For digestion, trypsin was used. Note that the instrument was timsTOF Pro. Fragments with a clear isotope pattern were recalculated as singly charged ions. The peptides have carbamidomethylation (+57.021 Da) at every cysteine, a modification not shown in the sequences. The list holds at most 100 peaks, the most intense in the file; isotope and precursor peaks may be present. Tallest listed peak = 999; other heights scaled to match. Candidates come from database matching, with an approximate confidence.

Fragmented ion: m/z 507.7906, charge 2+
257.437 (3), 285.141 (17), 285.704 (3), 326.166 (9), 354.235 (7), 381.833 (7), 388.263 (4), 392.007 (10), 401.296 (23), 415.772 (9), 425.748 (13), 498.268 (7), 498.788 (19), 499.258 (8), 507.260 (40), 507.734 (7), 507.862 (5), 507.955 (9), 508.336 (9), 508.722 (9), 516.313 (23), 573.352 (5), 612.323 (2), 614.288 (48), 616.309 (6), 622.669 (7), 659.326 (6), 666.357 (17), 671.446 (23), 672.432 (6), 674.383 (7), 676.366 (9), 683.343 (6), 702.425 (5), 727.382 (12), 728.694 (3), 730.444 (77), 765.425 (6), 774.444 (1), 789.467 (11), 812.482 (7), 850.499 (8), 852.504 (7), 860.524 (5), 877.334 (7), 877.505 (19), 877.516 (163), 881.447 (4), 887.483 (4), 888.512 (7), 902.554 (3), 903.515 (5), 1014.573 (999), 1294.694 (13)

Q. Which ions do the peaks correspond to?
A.
ion	m/z
precursor-H2O 2+	498.788
b3	499.258
y4	516.313
b4	614.288
b5	727.382
y5	730.444
y6	877.516
precursor	1014.573

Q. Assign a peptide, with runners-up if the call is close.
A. HFK[hydroxyisobutyryl]DLIR
Probability correct: 90%